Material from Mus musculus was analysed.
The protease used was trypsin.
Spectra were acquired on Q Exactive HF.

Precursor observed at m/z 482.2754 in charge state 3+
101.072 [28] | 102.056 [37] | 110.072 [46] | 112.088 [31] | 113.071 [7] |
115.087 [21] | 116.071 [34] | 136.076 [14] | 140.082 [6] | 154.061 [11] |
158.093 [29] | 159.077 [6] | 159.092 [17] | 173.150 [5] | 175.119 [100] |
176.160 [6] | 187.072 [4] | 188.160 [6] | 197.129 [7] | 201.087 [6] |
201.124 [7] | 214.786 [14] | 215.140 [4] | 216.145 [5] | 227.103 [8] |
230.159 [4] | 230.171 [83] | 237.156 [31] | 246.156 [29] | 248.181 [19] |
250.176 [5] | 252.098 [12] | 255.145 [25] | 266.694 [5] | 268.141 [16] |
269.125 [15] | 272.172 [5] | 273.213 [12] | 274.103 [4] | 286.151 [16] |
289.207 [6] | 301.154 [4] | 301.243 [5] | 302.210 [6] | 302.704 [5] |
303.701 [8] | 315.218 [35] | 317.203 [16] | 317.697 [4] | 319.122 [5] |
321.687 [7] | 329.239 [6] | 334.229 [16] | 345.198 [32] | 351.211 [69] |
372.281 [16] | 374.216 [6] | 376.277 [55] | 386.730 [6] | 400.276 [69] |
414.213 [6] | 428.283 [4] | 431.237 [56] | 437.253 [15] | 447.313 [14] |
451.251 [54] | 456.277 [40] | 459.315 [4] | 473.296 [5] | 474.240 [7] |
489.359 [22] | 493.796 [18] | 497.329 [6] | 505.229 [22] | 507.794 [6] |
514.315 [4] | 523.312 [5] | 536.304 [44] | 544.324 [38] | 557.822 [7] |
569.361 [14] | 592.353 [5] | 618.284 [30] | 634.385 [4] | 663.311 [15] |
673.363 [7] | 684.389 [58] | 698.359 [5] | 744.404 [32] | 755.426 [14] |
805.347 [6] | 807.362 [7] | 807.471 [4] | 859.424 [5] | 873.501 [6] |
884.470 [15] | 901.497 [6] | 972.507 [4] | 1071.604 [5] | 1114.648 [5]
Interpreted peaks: 175.119 [y1], 374.216 [y3], 431.237 [y4], 544.324 [y5], 673.363 [y6], 744.404 [y7], 859.424 [y8], 972.507 [y9], 317.203 [b1], 237.156 [b2++], 351.211 [b4++], 386.730 [b5++], 901.497 [b6], 451.251 [b6++], 507.794 [b7++], 1071.604 [b8], 536.304 [b8++], 158.093 [y1-NH3], 286.151 [y2-NH3], 414.213 [y4-NH3], 456.277 [b2-NH3], 569.361 [b3-NH3], 684.389 [b4-NH3], 755.426 [b5-NH3], 884.470 [b6-NH3], 289.207 [a1], 873.501 [a6], 101.072 [immonium Q], 102.056 [immonium E], 112.088 [immonium R-NH3], 230.171 [tag ion]
Proposed sequence: (+229.16)-SRLDAELGAQR (confidence 99%)
Chemical formula: C57[13C]4H106N19[15N]O20
Calculated mass: 1443.7997 Da
Precursor error: +3.2 ppm
Share of listed intensity explained: 50%
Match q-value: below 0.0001
Protein: Synemin (Synm, Q70IV5)
Organism: Mus musculus